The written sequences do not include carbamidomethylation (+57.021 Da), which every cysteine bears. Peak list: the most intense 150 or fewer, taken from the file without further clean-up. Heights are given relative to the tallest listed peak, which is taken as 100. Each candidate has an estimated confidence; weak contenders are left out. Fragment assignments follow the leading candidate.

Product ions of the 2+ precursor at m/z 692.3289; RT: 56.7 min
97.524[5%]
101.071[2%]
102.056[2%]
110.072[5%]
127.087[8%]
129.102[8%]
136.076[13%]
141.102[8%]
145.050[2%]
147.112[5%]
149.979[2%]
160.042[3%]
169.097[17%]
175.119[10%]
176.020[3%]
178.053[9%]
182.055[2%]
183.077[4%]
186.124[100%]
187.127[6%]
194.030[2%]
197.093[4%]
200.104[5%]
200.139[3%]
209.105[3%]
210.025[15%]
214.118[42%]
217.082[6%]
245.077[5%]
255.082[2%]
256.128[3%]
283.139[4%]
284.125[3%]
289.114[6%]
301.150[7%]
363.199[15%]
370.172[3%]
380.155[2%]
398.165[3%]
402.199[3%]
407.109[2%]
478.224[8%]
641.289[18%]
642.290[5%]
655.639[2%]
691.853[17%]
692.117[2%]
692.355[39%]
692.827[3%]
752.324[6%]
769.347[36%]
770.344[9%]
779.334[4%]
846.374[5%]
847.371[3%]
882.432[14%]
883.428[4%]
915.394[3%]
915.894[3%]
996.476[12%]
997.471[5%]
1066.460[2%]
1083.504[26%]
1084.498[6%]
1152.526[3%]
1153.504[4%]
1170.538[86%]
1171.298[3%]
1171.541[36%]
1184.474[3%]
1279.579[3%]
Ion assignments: Q immonium (101.07), Y immonium (136.08), y1 (175.12), a2 (186.12), a2 isotope (187.13), b2-NH3 (197.09), b2 (214.12), b3-H2O (283.14), b3-NH3 (284.13), SSN internal (289.11), b3 (301.15), y3 (363.20), b4-H2O (370.17), SSNI internal (402.20), y4 (478.22), y5 (641.29), y5 isotope (642.29), y6-NH3 (752.32), y6 (769.35), y6 isotope (770.34), y7 (882.43), y7 isotope (883.43), y8 (996.48), y9 (1083.50), y10-H2O (1152.53), y10-NH3 (1153.50), y10 (1170.54), y10 isotope (1171.54)
Interpretation: NVSSNIQYDSTR
Probability correct: 0.99
Lower-ranked matches: nothing close
Modified residues: none
Error: +0.5 ppm
Share of listed intensity explained: 67%
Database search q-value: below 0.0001

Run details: The sample was sourced from Arabidopsis thaliana. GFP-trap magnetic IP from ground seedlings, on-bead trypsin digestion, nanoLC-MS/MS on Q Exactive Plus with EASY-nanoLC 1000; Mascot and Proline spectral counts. The sample: material: seedlings, GFP immunoprecipitate. Proteins were digested with trypsin. The measurements were made on Q Exactive Plus.